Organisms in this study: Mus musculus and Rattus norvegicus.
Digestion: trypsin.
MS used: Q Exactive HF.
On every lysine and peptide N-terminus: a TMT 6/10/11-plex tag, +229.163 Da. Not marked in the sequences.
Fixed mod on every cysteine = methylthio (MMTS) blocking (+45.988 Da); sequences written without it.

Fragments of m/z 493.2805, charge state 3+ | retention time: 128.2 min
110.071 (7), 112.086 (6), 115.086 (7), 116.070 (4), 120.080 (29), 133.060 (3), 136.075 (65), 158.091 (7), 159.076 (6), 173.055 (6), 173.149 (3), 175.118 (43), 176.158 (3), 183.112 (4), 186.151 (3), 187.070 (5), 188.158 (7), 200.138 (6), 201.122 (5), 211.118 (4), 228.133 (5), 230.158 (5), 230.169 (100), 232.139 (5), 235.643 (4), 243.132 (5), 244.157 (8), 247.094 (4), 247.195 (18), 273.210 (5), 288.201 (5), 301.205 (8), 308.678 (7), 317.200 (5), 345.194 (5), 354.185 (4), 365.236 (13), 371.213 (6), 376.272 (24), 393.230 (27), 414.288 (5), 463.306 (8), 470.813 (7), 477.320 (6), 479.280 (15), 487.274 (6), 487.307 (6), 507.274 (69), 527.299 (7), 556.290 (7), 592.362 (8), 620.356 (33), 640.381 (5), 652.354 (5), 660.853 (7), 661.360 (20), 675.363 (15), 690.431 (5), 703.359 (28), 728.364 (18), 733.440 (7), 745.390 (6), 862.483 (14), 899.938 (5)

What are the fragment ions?
y1 = 175.118; y4 = 487.307; y4++ = 244.157; y5++ = 308.678; y6 = 745.390; b1 = 393.230; b2 = 507.274; b3 = 620.356; b4 = 733.440; b5 = 862.483; b9++ = 652.354; y1-NH3 = 158.091; y3-NH3 = 371.213; y4-NH3++ = 235.643; y6-NH3 = 728.364; a1 = 365.236; a2 = 479.280; a3 = 592.362; precursor-H2O+++ = 487.274; internal NI-CO = 200.138; internal NI = 228.133; internal LE = 243.132; imm R-NH3 = 112.086; imm Y = 136.075; intact tag = 230.169

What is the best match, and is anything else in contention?
YNILEEVGRR
Reliability: 99%

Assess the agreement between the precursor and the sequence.
Compared with the calculated m/z (493.2823), the error amounts to -3.7 ppm.